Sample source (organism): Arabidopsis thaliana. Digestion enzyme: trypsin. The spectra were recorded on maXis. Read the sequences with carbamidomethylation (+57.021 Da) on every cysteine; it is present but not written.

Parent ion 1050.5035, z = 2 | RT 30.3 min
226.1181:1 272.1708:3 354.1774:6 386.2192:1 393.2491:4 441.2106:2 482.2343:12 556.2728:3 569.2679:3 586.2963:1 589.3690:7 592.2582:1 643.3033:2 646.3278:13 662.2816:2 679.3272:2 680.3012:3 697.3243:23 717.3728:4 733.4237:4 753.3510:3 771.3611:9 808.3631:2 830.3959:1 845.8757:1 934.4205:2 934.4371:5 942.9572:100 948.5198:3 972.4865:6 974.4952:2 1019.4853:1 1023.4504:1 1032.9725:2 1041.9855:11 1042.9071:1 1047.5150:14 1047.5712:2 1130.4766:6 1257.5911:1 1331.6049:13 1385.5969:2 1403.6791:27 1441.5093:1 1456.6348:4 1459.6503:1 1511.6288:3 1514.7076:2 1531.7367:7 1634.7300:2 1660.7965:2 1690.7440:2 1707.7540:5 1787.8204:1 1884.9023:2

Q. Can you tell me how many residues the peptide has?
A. Length: 19 residues.

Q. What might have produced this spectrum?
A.
1. SQPQQQPNDESQGSPVFVK (0.99)

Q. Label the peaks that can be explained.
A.
y17^2 942.9572
y13 1403.6791
b6 697.3243
int. QPQQ 482.2343
p-NH3^2 1041.9855
y5 589.3690
y14 1531.7367
int. QPQ 354.1774
b16 1707.7540
y17-NH3^2 934.4371
y3 393.2491
y7 733.4237
b5 569.2679
b14 1511.6288
b6-NH3 680.3012
y9 948.5198
b16-NH3 1690.7440
y14-NH3 1514.7076
b4 441.2106
y17 1884.9023
y15^2 830.3959
b9 1023.4504
int. QP 226.1181

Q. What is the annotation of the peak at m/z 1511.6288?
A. Identity of m/z 1511.6288: b14 - the first 14 residues (SQPQQQPNDESQGS), charge 1+.

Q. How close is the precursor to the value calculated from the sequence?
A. The theoretical m/z is 1050.5033, which gives an error of +0.2 ppm.